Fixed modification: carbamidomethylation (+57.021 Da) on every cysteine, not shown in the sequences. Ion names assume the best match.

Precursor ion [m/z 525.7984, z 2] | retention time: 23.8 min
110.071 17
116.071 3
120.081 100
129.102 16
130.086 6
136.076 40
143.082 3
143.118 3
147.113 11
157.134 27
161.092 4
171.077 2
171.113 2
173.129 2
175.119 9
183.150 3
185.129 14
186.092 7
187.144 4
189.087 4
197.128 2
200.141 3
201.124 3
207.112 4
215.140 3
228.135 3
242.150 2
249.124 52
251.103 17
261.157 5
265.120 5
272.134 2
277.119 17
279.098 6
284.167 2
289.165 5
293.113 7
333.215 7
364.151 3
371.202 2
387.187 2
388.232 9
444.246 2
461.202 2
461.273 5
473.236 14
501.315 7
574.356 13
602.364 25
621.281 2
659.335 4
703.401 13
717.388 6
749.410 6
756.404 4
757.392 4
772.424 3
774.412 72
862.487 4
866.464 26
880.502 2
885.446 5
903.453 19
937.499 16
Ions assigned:
| m/z | ion |
|---|---|
| 129.10 | y1-H2O |
| 130.09 | y1-NH3 |
| 136.08 | Imm-Y |
| 147.11 | y1 |
| 157.13 | a2 |
| 185.13 | b2 |
| 333.22 | y3 |
| 364.15 | int. AYE |
| 444.25 | y4-NH3 |
| 461.27 | y4 |
| 574.36 | y5 |
| 703.40 | y6 |
| 866.46 | y7 |
| 937.50 | y8 |
Suggested sequence: LAYEIQSVK - high, 99%
Modified residues: none
Monoisotopic mass: 1049.5757 Da
Precursor error: +6.2 ppm
Explained intensity: 29%
Cleavages seen: 7 of 8
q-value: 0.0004
Measured neutral mass: 1049.582 Da
Order not fixed by the main ion series: S7-V8
Further peaks fit a co-eluting peptide: FEGDTLVNR (2+, m/z 525.77): y1 175.12, b2 277.12, y2 289.17, y3 388.23, y4 501.32, y5 602.36, y6 717.39, y7 774.41, y8 903.45

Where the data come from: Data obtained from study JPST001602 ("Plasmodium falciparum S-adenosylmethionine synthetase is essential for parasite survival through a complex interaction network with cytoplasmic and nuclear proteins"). Sample details: organism: Plasmodium falciparum; strain: NF54; extract: streptavidin pull-down of biotinylated proteins; method: nanoLC-MS/MS Orbitrap Exploris 480 DDA positive mode. Protease used: trypsin. Ions fragmented via HCD.